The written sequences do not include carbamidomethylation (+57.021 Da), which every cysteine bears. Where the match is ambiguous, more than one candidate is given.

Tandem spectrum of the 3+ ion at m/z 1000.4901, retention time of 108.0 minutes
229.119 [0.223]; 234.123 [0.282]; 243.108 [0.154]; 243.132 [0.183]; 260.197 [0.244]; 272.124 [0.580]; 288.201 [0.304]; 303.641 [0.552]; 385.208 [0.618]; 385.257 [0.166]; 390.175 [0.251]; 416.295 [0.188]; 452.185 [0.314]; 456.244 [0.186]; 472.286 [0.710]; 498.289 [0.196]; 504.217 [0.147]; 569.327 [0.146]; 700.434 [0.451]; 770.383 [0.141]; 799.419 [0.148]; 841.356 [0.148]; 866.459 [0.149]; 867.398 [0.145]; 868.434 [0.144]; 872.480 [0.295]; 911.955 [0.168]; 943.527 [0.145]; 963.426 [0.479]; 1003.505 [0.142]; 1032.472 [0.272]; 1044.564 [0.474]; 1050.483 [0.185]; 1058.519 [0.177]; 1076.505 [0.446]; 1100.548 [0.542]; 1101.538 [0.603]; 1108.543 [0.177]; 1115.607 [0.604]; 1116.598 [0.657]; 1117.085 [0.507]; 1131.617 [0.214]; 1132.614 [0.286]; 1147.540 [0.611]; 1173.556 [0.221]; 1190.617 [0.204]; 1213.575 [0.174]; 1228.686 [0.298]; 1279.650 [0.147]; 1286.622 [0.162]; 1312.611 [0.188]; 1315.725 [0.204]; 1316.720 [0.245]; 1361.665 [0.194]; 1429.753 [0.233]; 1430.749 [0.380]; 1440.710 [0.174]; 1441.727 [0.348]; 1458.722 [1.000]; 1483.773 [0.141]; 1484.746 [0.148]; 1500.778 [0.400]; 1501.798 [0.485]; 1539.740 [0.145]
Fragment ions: 1116.598 [y(19)^2], 229.119 [b(2)], 1173.556 [y(9)], 416.295 [y(3)], 1058.519 [y(8)], 1286.622 [y(10)], 799.419 [y(6)], 867.398 [b(8)]
Best hit: VEESGEHVILGTGELYLDCVMHDLRK [90%]
Calculated monoisotopic mass: 2998.4528 Da | Intensity explained: 10% | Bonds covered: 8 of 25 | Organism: Homo sapiens | Residues the ladder does not order: V1-E2, E3-H7, I9-Y16, C19-V20, M21-D23, L24-K26
Another precursor seems to contribute: AAELIANSLATAGDGLIELR (2+, m/z 999.55): 272.124 [b(3)], 288.201 [y(2)], 385.208 [b(4)], 498.289 [b(5)], 569.327 [b(6)], 700.434 [y(6)], 872.480 [y(8)], 1044.564 [y(10)], 1115.607 [y(11)], 1228.686 [y(12)], 1315.725 [y(13)]

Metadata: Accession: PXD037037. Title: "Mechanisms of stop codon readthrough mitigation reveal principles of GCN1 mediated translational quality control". Organisms in this study: Caenorhabditis elegans and Homo sapiens. Digestion of the proteins employed trypsin. Instrument and fragmentation method: Q Exactive HF, HCD.